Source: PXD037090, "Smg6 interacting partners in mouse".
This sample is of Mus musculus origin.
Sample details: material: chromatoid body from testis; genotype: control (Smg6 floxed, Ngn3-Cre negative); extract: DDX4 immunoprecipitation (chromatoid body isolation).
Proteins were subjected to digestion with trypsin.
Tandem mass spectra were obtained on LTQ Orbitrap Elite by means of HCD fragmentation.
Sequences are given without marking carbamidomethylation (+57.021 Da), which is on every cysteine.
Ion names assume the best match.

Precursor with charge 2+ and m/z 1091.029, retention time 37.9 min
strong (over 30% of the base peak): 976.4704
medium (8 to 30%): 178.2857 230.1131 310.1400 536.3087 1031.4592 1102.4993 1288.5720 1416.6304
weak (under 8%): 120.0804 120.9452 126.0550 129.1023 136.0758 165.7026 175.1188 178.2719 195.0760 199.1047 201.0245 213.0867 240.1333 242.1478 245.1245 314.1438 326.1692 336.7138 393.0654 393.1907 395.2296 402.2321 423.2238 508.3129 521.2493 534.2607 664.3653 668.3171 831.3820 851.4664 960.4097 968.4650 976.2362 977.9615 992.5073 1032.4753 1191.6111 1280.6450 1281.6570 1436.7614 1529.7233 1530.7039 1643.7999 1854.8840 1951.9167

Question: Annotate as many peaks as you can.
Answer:
120.0804 → imm. F
136.0758 → imm. Y
175.1188 → y1+
213.0867 → b2-NH3+
230.1131 → b2+
242.1478 → internal IQ
245.1245 → y2-NH3+
310.1400 → b3-NH3+
326.1692 → internal PDL
393.1907 → y3+
423.2238 → internal PPDL
521.2493 → y5+
536.3087 → internal PPDLI
664.3653 → internal PPDLIQ
668.3171 → y6+
831.3820 → y7+
976.4704 → y17++
1031.4592 → y9+
1102.4993 → y10+
1288.5720 → y11+
1416.6304 → y12+
1529.7233 → y13+
1854.8840 → y16+
1951.9167 → y17+

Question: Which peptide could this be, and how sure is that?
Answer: TQPPDLIQWAAEYFGAMSR
Confidence: 99%
Other candidates: none in contention

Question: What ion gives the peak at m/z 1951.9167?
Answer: The annotation at m/z 1951.9167 is y17+, which stands for the last 17 residues (PPDLIQWAAEYFGAMSR), charge 1+.

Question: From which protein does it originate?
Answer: Ropporin-1 (Ropn1, Q9ESG2), residues 28 to 46.